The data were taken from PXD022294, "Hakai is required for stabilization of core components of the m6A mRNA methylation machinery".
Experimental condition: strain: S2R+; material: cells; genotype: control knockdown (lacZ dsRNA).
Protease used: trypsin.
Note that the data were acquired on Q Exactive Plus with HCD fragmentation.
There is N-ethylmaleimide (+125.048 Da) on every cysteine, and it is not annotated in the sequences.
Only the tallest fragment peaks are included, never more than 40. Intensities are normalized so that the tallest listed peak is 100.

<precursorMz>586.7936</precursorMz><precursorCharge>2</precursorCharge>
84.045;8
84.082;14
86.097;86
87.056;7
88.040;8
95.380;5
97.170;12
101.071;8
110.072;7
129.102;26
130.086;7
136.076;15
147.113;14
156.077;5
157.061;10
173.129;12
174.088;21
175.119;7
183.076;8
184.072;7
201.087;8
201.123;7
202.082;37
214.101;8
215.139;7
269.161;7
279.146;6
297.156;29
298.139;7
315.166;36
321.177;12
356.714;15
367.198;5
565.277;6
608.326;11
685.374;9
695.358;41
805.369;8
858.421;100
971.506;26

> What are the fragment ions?
y1 = 147.113, y3 = 321.177, y6 = 608.326, y7 = 695.358, y8 = 858.421, y9 = 971.506, b2 = 202.082, b3 = 315.166, y1-H2O = 129.102, y1-NH3 = 130.086, b2-H2O = 184.072, b3-H2O = 297.156, b3-NH3 = 298.139, a1 = 87.056, a2 = 174.088, internal SI-CO = 173.129, internal SI = 201.123, immonium K-NH3 = 84.082, immonium L/I = 86.097, immonium Y = 136.076

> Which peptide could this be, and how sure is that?
NSIYSSSISSK
Certainty: almost certain
Not ruled out: none in contention

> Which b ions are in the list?
b2 and b3.